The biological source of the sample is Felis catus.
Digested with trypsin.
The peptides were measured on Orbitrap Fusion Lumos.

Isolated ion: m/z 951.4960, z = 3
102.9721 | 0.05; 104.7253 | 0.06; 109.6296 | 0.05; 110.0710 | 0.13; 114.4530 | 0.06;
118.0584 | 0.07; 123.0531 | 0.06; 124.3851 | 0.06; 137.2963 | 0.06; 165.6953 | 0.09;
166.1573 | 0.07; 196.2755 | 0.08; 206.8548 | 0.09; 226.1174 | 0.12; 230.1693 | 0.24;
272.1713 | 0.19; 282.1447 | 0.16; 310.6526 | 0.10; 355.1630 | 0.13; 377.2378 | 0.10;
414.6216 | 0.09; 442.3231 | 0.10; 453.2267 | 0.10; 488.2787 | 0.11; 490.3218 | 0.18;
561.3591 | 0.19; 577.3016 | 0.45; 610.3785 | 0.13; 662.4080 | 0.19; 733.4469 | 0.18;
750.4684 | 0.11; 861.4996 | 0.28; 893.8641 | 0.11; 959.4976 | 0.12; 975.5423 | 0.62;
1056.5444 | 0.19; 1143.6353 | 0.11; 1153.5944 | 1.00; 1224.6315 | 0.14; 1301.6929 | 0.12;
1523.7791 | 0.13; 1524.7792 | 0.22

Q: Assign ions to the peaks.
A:
ion	m/z
y10	959.4976
y11	1056.5444
y12	1153.5944
y12++	577.3016
y13	1224.6315
y16	1523.7791
b1	377.2378
b2	490.3218
b3	561.3591
b4	662.4080
b5	733.4469
b6	861.4996
b7	975.5423
b9	1143.6353
int(PAG)	226.1174
int(PAGE)	355.1630
intact tag	230.1693
y16 iso1	1524.7792

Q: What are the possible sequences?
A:
  (+229.16)-FLATAQNPAGEPTTAPPAQELGAASGR (confidence 99%)

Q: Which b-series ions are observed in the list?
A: b1, b2, b3, b4, b5, b6, b7 and b9.

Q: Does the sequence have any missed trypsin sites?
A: None present.

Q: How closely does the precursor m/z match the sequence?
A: Calculation gives m/z 951.4962, hence an error of -0.2 ppm.